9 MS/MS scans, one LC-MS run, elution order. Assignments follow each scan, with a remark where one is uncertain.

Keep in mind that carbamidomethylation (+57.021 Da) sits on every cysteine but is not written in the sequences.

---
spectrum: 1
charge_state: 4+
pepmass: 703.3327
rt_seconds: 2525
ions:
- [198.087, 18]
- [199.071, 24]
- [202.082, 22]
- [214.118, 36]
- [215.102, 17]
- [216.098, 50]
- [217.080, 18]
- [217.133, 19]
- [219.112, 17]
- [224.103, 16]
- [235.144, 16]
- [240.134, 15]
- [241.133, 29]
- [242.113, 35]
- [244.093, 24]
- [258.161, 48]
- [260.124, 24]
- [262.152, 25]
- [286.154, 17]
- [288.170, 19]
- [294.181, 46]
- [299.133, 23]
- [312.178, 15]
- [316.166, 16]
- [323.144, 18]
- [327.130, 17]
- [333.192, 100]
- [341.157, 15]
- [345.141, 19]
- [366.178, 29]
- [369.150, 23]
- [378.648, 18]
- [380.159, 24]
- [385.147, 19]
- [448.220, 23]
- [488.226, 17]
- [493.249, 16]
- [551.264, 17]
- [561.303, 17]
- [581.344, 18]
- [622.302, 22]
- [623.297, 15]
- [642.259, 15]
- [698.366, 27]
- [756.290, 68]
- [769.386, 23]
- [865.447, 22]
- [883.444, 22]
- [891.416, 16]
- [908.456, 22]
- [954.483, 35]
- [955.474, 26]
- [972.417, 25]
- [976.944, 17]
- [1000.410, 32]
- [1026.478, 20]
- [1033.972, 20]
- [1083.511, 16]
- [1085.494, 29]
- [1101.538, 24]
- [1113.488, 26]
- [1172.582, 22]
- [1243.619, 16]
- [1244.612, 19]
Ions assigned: no ion series assigned
Peptide call: no peptide assigned

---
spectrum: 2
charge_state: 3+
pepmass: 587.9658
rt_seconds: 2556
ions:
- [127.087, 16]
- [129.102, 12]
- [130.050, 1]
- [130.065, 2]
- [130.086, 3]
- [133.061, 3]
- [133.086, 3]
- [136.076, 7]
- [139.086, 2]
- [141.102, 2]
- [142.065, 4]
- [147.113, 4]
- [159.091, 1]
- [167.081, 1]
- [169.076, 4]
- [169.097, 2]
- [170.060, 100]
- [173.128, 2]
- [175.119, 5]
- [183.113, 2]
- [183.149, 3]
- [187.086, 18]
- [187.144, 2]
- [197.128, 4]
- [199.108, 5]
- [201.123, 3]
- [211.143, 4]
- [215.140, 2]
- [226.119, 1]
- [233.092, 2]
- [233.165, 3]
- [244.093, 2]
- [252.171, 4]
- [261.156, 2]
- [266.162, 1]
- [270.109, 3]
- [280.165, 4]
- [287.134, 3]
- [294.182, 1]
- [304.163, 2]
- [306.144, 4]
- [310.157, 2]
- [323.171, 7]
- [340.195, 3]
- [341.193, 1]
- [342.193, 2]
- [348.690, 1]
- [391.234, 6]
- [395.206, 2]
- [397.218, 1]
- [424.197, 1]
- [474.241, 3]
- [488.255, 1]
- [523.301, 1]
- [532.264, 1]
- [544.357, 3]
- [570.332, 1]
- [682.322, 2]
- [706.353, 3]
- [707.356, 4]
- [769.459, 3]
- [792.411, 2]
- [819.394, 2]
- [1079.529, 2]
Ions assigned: no ion series assigned
Peptide call: unassigned

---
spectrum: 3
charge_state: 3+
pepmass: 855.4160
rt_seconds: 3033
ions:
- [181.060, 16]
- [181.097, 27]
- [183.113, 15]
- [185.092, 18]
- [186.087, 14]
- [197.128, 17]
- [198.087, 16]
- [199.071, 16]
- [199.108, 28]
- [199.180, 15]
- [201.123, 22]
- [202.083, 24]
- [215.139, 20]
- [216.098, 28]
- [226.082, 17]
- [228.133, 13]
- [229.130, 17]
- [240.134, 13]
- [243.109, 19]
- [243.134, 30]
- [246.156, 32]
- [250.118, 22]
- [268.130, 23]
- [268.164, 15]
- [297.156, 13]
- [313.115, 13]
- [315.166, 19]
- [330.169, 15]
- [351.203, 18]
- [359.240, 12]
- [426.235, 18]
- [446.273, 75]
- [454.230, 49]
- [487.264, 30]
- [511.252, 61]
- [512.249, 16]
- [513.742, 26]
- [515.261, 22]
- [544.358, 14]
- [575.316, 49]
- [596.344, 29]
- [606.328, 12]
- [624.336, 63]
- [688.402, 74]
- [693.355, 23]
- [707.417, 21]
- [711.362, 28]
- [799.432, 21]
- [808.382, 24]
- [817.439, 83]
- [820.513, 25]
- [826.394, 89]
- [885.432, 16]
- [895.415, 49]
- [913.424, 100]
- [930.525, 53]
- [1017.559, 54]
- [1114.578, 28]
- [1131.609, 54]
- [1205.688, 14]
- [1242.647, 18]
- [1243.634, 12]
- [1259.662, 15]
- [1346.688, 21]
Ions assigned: no ion series assigned
Peptide call: no confident match

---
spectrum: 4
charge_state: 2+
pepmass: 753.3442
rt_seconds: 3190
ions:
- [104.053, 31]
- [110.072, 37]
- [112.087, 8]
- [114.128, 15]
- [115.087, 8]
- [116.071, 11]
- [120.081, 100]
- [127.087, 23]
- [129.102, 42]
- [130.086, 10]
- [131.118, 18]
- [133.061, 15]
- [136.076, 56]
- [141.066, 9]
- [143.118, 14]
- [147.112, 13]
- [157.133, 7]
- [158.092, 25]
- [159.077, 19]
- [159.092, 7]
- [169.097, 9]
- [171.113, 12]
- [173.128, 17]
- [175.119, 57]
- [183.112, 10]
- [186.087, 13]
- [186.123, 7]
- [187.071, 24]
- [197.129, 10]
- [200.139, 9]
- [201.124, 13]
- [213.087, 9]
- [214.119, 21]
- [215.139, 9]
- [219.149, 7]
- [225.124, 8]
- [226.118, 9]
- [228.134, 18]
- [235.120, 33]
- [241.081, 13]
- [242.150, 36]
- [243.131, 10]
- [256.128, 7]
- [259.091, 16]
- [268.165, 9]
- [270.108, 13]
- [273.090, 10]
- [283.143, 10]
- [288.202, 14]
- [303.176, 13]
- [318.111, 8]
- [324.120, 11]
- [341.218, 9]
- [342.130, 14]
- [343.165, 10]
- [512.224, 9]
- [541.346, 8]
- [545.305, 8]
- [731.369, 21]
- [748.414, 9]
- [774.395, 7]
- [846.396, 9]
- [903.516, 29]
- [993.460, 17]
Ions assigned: no ion series assigned
Peptide call: unknown

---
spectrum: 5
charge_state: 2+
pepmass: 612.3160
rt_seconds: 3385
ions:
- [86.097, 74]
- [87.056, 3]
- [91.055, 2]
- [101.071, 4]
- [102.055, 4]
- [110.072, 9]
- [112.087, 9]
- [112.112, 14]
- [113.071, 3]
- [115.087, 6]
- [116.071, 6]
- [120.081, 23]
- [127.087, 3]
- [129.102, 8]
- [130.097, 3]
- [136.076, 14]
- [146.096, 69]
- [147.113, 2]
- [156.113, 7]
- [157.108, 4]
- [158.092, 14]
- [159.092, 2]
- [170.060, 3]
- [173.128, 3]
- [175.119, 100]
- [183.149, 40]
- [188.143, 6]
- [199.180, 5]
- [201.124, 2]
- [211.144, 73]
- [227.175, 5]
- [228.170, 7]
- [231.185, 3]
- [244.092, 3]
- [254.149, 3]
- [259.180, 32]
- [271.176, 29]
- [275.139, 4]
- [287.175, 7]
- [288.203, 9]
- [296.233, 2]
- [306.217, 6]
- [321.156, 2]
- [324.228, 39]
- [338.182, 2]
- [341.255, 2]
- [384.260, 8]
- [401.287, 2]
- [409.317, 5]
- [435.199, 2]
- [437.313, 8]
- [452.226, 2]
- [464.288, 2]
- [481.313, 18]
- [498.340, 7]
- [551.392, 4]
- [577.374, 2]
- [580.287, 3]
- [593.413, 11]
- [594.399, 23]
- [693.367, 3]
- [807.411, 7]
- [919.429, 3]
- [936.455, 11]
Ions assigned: 175.119 y1, 86.097 immonium L/I, 271.176 b3, 136.076 immonium Y, 158.092 y1-17, 112.087 immonium R-17, 384.260 b4, 157.108 y1-18, 101.071 immonium Q, 102.055 immonium E, 580.287 y4, 254.149 b3-17, 87.056 immonium N, 338.182 y2, 452.226 y3, 321.156 y2-17, 435.199 y3-17
Peptide call: KAALEMQNYR (prob. 75%)

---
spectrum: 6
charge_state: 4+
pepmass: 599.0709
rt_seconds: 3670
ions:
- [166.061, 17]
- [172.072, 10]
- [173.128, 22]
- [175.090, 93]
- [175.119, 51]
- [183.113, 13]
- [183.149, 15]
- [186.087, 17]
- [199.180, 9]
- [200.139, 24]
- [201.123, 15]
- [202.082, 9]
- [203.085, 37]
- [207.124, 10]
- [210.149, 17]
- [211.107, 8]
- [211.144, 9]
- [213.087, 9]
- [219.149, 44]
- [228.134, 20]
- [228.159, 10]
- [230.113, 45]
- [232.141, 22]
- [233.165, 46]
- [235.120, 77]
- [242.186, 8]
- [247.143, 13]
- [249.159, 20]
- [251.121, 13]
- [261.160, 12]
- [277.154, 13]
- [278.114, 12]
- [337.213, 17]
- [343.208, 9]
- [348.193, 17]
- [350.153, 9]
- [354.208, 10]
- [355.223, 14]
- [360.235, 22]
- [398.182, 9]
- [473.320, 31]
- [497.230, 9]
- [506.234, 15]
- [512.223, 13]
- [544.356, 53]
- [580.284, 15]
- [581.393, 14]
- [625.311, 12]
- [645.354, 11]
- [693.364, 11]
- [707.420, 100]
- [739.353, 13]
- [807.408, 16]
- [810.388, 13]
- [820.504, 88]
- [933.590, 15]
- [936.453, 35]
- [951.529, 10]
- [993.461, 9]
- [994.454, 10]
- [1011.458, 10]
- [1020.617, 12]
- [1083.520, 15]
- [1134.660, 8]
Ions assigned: no ion series assigned
Peptide call: no reliable match

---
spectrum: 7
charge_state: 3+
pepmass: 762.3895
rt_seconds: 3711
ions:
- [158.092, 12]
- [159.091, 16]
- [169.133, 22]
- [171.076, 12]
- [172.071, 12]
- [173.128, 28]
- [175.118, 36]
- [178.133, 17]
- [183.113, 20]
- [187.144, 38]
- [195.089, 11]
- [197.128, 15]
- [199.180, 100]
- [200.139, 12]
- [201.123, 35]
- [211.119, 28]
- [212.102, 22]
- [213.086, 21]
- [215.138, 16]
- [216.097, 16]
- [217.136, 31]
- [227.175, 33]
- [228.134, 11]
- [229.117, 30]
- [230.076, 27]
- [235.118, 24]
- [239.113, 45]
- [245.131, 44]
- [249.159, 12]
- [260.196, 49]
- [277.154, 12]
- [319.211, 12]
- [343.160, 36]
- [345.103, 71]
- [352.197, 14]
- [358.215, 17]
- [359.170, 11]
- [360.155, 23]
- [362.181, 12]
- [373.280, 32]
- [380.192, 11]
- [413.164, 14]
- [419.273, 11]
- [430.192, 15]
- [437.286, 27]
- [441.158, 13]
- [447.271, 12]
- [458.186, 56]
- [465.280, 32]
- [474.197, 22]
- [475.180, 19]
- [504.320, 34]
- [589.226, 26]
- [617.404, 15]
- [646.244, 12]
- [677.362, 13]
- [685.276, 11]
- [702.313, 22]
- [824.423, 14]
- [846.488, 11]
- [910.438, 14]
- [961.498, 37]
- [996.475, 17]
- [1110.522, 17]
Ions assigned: no ion series assigned
Peptide call: unidentified

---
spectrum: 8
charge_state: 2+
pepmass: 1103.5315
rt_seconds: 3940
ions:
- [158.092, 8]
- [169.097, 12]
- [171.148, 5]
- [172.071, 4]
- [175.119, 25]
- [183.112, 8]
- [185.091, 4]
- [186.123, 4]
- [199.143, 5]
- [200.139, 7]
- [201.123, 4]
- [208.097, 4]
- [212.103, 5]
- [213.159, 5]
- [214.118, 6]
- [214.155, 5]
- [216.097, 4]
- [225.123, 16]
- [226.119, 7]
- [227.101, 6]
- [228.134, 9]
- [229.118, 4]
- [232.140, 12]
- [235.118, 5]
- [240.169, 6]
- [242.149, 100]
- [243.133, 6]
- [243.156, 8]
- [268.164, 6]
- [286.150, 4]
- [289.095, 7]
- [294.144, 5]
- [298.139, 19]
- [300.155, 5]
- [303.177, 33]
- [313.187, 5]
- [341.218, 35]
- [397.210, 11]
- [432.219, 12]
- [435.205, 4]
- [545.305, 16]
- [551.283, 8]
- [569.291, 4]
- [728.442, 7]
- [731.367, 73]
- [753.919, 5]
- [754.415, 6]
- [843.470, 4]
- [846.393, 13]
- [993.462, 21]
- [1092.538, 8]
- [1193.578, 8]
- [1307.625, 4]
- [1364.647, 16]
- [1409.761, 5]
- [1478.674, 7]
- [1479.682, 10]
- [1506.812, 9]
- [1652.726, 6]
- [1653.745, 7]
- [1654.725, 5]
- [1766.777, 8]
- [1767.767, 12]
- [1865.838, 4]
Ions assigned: no ion series assigned
Peptide call: unknown

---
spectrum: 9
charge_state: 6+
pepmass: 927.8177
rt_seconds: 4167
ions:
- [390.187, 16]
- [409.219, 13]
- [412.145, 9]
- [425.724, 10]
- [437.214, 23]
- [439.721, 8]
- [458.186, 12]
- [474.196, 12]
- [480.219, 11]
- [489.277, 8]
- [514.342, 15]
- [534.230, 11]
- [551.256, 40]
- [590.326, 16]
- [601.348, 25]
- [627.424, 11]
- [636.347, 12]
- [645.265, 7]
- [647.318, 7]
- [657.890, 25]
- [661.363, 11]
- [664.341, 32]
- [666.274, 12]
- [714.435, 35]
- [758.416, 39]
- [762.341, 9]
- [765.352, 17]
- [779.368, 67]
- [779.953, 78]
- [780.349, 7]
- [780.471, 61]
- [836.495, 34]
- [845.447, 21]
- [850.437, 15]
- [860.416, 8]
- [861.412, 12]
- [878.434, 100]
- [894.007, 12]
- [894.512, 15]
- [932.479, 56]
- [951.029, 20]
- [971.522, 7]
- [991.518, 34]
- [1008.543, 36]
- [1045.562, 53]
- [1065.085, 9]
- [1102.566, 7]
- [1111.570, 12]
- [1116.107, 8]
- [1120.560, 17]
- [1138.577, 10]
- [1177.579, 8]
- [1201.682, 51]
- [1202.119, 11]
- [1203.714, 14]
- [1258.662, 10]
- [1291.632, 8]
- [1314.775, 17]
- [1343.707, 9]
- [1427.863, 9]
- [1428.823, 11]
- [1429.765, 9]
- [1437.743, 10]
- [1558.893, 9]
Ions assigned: no ion series assigned
Peptide call: unknown

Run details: The enzyme used for digestion was trypsin. The technique used to fragment the peptides was HCD.